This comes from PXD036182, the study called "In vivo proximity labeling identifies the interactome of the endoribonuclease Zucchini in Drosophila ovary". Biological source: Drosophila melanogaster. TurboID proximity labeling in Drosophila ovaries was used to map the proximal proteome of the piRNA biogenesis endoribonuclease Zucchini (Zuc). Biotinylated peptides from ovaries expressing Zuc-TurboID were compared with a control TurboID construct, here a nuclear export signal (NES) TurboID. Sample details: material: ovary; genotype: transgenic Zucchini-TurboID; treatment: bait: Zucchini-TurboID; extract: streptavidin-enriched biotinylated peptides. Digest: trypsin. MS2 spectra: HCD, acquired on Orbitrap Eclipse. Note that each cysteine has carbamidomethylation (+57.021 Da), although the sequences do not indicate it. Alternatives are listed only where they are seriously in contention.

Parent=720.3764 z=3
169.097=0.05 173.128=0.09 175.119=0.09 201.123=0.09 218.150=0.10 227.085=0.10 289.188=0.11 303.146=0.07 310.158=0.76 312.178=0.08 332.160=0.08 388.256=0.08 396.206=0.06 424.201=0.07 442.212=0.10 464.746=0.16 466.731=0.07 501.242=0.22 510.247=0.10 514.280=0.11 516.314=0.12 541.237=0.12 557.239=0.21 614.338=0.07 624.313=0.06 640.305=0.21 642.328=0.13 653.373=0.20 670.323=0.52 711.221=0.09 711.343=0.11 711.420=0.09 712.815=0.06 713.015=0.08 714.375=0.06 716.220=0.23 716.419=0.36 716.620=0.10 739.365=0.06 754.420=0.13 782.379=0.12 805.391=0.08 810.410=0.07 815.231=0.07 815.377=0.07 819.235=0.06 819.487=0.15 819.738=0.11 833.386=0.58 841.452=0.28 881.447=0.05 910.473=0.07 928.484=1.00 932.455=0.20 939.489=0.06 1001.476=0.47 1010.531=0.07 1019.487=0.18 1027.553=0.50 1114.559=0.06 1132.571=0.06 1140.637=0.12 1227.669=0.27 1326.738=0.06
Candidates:
1. K[Biotin]SDIYVSLVSSTHQVAAK 50%
2. something else 50%
Identified fragments:
m/z 201.123: y2-17
m/z 218.150: y2
m/z 289.188: y3
m/z 388.256: y4
m/z 424.201: b2-18
m/z 442.212: b2
m/z 464.746: y9(2+)
m/z 466.731: b6(2+)
m/z 501.242: b7-18(2+)
m/z 510.247: b7(2+)
m/z 514.280: y10(2+)
m/z 516.314: y5
m/z 557.239: b3
m/z 614.338: y12(2+)
m/z 642.328: a4
m/z 653.373: y6
m/z 670.323: b4
m/z 714.375: parent-18(3+)
m/z 754.420: y7
m/z 805.391: a5
m/z 815.377: b5-18
m/z 833.386: b5
m/z 841.452: y8
m/z 910.473: y9-18
m/z 928.484: y9
m/z 932.455: b6
m/z 1001.476: b7-18
m/z 1010.531: y10-17
m/z 1019.487: b7
m/z 1027.553: y10
m/z 1114.559: b8-18
m/z 1132.571: b8
m/z 1140.637: y11
m/z 1227.669: y12
m/z 1326.738: y13